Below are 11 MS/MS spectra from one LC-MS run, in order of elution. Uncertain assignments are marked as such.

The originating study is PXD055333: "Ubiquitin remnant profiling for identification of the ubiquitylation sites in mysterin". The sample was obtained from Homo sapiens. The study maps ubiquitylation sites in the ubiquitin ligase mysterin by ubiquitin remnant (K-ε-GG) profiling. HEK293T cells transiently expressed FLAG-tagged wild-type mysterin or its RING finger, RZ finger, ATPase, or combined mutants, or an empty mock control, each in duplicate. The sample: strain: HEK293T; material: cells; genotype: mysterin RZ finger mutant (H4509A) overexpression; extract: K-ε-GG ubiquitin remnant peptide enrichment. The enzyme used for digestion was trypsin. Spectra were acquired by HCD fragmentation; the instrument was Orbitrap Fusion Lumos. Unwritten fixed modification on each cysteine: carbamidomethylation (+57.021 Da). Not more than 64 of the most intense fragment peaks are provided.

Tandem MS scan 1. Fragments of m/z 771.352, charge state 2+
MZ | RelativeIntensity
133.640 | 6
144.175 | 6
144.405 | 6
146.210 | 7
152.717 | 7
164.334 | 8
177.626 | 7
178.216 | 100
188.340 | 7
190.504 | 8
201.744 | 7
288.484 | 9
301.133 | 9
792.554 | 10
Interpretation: YHPDK[GG]NPNEGEK - toss-up, 50%; else YHPDKNPNEGEK[GG] - long shot, 10%
The doubt is over which residue is modified.
Assignments under the best match:
b2: 301.13

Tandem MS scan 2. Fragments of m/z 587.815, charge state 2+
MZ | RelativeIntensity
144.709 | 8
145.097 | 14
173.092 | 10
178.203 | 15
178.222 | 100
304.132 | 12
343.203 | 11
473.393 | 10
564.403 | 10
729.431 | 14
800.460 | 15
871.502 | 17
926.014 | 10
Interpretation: TAMAAAK[GG]APTK - very likely, 85%; else TAMAAAKAPTK[GG] - long shot, 5%
The doubt is over which residue is modified.
Assignments under the best match:
y6: 729.43
y7: 800.46
y8: 871.50
b2: 173.09
b3: 304.13
a2: 145.10

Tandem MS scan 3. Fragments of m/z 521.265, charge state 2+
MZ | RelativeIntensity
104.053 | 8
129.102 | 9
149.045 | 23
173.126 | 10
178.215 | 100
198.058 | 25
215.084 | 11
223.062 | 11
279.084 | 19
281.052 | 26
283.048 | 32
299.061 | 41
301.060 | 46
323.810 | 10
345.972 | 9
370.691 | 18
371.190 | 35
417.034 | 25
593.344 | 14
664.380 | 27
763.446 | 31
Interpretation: M[Oxidation]MVAGFK[GG]K - toss-up, 50%; else MM[Oxidation]VAGFK[GG]K - toss-up, 40%
The doubt is over which residue is modified.
Assignments under the best match:
y4: 593.34
y5: 664.38
y6: 763.45
b2: 279.08
y1-H2O: 129.10
b2-CH4SO: 215.08
immonium M: 104.05

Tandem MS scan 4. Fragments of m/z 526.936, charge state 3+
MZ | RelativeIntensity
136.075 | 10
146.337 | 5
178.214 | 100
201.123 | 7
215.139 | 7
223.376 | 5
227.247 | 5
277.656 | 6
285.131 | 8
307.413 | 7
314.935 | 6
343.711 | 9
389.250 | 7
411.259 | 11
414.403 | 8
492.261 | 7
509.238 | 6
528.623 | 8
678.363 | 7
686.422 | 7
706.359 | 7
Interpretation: WYEWLDPSIK[GG]K - toss-up, 50%; else WYEWLDPSIKK[GG] - long shot, 10%
The doubt is over which residue is modified.
Assignments under the best match:
y2: 389.25
y5: 686.42
y5++: 343.71
immonium Y: 136.08

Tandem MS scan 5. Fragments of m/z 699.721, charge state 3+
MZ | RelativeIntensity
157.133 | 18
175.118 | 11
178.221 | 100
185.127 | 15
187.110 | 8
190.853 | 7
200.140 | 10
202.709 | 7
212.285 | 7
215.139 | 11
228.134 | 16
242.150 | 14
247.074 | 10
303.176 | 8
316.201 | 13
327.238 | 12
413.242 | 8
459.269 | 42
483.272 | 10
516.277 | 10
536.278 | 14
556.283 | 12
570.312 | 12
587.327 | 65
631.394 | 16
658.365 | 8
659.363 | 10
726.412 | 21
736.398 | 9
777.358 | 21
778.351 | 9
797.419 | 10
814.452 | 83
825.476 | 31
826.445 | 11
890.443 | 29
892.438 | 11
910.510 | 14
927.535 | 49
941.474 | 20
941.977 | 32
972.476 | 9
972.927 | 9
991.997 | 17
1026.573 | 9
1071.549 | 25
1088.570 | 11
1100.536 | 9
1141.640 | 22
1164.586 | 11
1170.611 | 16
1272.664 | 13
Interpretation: VSK[GG]SPLVMDVLNIQGVQR - near certain, 99%
Assignments:
y1: 175.12
y2: 303.18
y4: 459.27
y5: 587.33
y7: 814.45
y8: 927.54
y10: 1141.64
y11: 1272.66
b2: 187.11
b4: 516.28
b6: 726.41
b7: 825.48
b7++: 413.24
b9: 1071.55
b9++: 536.28
b10: 1170.61
y7-NH3: 797.42
y8-NH3: 910.51
y15-NH3++: 826.45
LN-CO internal: 200.14
LN internal: 228.13
IQ internal: 242.15
MD internal: 247.07
PLVMD internal: 556.28

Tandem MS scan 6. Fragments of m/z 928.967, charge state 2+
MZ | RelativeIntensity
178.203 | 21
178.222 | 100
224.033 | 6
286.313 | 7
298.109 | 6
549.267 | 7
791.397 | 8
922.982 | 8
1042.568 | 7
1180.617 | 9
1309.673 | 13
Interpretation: AMTLMEYLIK[GG]TGSER - very likely, 90%
Assignments:
y5: 549.27
y6: 791.40
y9: 1180.62
y10: 1309.67

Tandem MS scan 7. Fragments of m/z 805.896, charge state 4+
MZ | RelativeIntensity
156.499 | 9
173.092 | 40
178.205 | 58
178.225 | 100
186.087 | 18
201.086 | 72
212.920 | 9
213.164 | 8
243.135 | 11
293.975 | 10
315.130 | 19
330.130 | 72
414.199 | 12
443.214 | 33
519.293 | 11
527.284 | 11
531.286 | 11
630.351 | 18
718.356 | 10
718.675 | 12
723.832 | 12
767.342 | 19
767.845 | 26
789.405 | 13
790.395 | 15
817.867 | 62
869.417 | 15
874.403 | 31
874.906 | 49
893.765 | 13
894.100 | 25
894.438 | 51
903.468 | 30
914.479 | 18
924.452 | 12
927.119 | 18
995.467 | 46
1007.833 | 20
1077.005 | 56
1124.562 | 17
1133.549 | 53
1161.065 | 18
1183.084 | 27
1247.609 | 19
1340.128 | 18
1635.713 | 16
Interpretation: AEELVGQEVLYK[GG]LTSENCEHFVNELR - near certain, 99%
Assignments:
y4: 531.29
y5: 630.35
y7: 914.48
y11++: 723.83
y12++: 767.34
y13++: 817.87
y14++: 874.40
y15++: 995.47
y16++: 1077.01
y17++: 1133.55
y18++: 1183.08
y19++: 1247.61
y21++: 1340.13
y21+++: 893.77
b2: 201.09
b3: 330.13
b4: 443.21
y17-H2O++: 1124.56
a2: 173.09
GQ internal: 186.09
EL internal: 243.14
GQE internal: 315.13
VGQE internal: 414.20
LYK[GG] internal: 519.29
y12++ 13C: 767.85
y14++ 13C: 874.91
y21+++ 13C: 894.10
y21+++ 13C2: 894.44

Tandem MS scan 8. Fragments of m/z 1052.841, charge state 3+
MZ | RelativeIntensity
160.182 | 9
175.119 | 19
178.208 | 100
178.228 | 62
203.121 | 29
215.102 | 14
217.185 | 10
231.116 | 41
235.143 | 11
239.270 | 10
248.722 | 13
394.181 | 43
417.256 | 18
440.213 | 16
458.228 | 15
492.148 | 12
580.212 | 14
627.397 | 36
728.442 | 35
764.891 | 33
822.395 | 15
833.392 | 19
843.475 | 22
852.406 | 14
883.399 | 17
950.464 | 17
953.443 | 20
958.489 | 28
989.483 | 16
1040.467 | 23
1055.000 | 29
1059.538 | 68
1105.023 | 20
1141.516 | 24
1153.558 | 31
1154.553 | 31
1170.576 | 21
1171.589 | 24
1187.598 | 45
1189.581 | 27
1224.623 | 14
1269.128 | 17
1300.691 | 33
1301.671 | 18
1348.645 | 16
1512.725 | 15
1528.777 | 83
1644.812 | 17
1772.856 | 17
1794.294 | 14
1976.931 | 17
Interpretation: VMYVEGTAVVMGFEDPMLQTDDTPIK[GG]R - near certain, 99%
Assignments:
y1: 175.12
y2: 417.26
y4: 627.40
y5: 728.44
y6: 843.48
y7: 958.49
y8: 1059.54
y9: 1187.60
y10: 1300.69
y12: 1528.78
y12++: 764.89
y13++: 822.40
y14: 1772.86
y16: 1976.93
y19++: 1153.56
b2: 231.12
b3: 394.18
b9: 950.46
y9-NH3: 1170.58
b8-H2O: 833.39
a2: 203.12
y9-NH3 13C: 1171.59

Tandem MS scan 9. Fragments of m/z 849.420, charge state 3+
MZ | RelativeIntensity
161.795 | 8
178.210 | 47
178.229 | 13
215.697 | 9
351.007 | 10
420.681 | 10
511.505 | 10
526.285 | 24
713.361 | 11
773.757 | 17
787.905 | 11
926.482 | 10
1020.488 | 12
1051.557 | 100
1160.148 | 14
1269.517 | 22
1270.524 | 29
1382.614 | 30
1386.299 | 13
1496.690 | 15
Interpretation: RVFIM[Oxidation]DSCDELIPEYLNFIR - toss-up, 60%
Assignments:
y8: 1051.56
y8++: 526.29
b10: 1269.52
b11: 1382.61
b10 13C: 1270.52

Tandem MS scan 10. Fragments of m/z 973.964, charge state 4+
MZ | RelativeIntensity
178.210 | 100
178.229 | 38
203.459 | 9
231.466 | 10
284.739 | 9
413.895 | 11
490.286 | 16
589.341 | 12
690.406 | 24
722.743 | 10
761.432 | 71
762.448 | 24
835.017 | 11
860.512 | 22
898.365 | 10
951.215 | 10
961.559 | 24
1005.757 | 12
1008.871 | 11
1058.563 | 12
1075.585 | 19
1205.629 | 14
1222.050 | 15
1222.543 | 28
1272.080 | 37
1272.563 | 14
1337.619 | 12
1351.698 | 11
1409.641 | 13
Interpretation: GLEVTDDSPK[GG]YNYHLDSSGSYVFENTVATVMALR - very likely, 90%
Assignments:
y4: 490.29
y6: 690.41
y7: 761.43
y8: 860.51
y9: 961.56
y10: 1075.59
y12: 1351.70
b21++: 1222.05
b24++: 1409.64
y10-NH3: 1058.56
b21++ 13C: 1222.54

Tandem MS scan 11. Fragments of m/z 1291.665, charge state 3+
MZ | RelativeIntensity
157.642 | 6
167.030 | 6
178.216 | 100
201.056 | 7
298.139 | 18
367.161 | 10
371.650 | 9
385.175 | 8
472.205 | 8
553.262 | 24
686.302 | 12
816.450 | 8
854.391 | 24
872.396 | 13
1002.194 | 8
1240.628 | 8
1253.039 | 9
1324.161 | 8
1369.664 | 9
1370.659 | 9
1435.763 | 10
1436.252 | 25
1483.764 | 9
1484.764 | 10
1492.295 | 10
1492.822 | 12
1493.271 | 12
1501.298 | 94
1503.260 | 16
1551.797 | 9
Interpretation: TAEPAESSVPPVTSIGIDNLGLK[GG]LEENLQETHSAVL - toss-up, 60%
Assignments:
y11: 1240.63
y12: 1369.66
y27++: 1501.30
b7: 686.30
b9: 872.40
y27-H2O++: 1492.30
b9-H2O: 854.39
AEP internal: 298.14
PAES internal: 385.18
PAESS internal: 472.21
y12 13C: 1370.66